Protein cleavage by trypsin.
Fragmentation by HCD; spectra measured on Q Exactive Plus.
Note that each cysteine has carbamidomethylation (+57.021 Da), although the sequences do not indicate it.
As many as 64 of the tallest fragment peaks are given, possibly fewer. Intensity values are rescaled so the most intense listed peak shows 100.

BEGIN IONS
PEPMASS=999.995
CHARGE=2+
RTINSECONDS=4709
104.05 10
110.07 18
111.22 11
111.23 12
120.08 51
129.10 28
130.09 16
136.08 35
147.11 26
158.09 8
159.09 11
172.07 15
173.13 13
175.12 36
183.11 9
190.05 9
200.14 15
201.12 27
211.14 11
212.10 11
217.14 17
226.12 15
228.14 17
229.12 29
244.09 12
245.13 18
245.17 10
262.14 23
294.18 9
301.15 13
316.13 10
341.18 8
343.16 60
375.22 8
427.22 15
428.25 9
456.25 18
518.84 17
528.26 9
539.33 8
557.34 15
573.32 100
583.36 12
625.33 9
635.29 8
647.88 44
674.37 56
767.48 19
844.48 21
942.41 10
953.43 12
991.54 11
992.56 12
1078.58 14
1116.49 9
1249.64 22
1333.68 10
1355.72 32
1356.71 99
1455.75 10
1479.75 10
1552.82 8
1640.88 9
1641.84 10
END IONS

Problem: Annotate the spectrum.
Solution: y1 (147.11), y2 (262.14), y3 (375.22), y5 (573.32), y6 (674.37), y8 (844.48), y9 (991.54), y10 (1078.58), y12 (1249.64), y12++ (625.33), b2 (229.12), b3 (343.16), b4 (456.25), y1-H2O (129.10), y1-NH3 (130.09), y14-CH4SO (1479.75), a2 (201.12), a4 (428.25), int(PTLD) (427.22), imm(M) (104.05), imm(F) (120.08)

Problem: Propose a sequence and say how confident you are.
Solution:
1. VENLFM(ox)GNSFGITPTLDK	0.99

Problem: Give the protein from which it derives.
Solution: Rap guanine nucleotide exchange factor 6 (RAPGEF6, Q8TEU7), residues 335 to 352.

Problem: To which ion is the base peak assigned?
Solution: The ion observed at m/z 573.32 is y5. It represents the last 5 residues (PTLDK), charge 1+.